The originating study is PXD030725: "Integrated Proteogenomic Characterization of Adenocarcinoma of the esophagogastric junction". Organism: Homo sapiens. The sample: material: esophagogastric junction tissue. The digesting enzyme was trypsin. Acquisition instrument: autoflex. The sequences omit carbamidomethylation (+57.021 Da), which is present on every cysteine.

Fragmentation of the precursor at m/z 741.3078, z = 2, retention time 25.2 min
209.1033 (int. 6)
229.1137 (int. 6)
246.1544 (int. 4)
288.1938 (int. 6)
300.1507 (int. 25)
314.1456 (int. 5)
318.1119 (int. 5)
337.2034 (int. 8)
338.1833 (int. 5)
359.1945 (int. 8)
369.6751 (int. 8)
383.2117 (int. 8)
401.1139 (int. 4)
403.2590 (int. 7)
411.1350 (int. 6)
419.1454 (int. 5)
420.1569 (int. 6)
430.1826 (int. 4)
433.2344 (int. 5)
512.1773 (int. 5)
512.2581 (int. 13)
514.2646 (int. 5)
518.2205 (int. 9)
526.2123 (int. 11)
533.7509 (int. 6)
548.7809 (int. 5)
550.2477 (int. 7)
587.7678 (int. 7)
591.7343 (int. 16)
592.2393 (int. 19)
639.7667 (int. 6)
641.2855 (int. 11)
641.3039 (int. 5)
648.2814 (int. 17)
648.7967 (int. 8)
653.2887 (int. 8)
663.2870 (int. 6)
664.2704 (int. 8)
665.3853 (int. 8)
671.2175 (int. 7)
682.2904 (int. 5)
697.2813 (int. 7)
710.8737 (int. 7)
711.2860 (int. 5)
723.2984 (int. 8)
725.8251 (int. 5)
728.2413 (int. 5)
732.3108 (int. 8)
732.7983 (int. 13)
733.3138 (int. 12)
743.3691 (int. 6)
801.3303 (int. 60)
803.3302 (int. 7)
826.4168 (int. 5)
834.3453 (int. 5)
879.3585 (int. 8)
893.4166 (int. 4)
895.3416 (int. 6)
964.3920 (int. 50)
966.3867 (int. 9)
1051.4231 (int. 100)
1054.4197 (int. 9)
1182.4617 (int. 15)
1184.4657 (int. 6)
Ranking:
- ADLMSYCEEHAR (0.99)
Elemental formula: C60H92N18O22S2 | Calculated monoisotopic mass: 1480.6075 Da | Error: -4.4 ppm | Explained intensity: 59% | Bonds covered: 9 of 11 | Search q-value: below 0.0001 | From protein: Guanine nucleotide-binding protein G(I)/G(S)/G(O) subunit gamma-12 (GNG12, Q9UBI6) | Specificity: one end was not made by the enzyme
Annotation:
mz,ion
1051.4231,y8
801.3303,y6
964.3920,y7
300.1507,b3
592.2393,y9++ isotope
648.2814,y10++
591.7343,y9++
1182.4617,y9
732.7983,precursor-NH3++
512.2581,y4
526.2123,y8++
518.2205,b5
383.2117,y3
732.3108,precursor-H2O++
697.2813,y11-NH3++
209.1033,int(HA)
663.2870,b6-H2O
639.7667,y10-NH3++
641.3039,y5
246.1544,y2